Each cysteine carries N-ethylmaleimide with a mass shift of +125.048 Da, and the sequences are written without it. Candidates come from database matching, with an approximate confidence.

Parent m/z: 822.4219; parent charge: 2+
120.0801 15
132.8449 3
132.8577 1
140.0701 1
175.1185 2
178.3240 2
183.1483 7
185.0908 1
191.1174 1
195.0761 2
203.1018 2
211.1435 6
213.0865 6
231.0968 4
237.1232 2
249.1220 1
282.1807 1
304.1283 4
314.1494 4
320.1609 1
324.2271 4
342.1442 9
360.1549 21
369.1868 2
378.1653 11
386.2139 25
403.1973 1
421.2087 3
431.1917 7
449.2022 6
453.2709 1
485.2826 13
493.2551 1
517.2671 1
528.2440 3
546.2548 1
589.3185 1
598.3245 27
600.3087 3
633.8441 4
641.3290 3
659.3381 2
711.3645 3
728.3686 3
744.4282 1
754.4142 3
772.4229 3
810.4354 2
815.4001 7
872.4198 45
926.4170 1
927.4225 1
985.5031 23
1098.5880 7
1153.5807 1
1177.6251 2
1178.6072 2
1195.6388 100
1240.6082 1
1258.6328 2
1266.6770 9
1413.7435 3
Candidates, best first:
1. ETFAPLLGSQDVPNR (moderate)
2. ETFAPILGSQDVPNR (very low)
Precursor neutral mass: 1642.829 Da
Labelled peaks (top candidate):
120.0801 15 imm F
132.8449 3 ?
132.8577 1 ?
140.0701 1 ?
175.1185 2 y1+
178.3240 2 ?
183.1483 7 internal-PL-CO
185.0908 1 ?
191.1174 1 ?
195.0761 2 ?
203.1018 2 a2+
211.1435 6 internal-PL
213.0865 6 b2-H2O+
231.0968 4 b2+
237.1232 2 ?
249.1220 1 internal-TF
282.1807 1 internal-APL
304.1283 4 ?
314.1494 4 ?
320.1609 1 internal-TFA
324.2271 4 internal-PLL
342.1442 9 ?
360.1549 21 b3-H2O+
369.1868 2 y3-NH3+
378.1653 11 b3+
386.2139 25 y3+
403.1973 1 ?
421.2087 3 a4+
431.1917 7 b4-H2O+
449.2022 6 b4+
453.2709 1 ?
485.2826 13 y4+
493.2551 1 y9++
517.2671 1 ?
528.2440 3 b5-H2O+
546.2548 1 b5+
589.3185 1 y11-H2O++
598.3245 27 y11++
600.3087 3 y5+
633.8441 4 y12++
641.3290 3 b6-H2O+
659.3381 2 b6+
711.3645 3 ?
728.3686 3 y6+
744.4282 1 a7+
754.4142 3 b7-H2O+
772.4229 3 b7+
810.4354 2 ?
815.4001 7 y7+
872.4198 45 y8+
926.4170 1 ?
927.4225 1 ?
985.5031 23 y9+
1098.5880 7 y10+
1153.5807 1 ?
1177.6251 2 y11-H2O+
1178.6072 2 y11-NH3+
1195.6388 100 y11+
1240.6082 1 b12-H2O+
1258.6328 2 b12+
1266.6770 9 y12+
1413.7435 3 y13+

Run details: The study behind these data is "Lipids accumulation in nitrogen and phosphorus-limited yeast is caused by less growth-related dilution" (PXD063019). Organisms in this study: Yarrowia lipolytica and Rhodotorula toruloides. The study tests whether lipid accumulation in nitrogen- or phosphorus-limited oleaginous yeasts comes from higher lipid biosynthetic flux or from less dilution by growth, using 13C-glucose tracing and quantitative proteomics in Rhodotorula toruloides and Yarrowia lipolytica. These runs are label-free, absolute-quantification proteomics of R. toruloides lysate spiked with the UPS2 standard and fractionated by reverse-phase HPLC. The sample: strain: IFO0880; material: cells; method: label-free data-dependent acquisition, Orbitrap Fusion Lumos. Digest: trypsin. Which fragmentation method? HCD.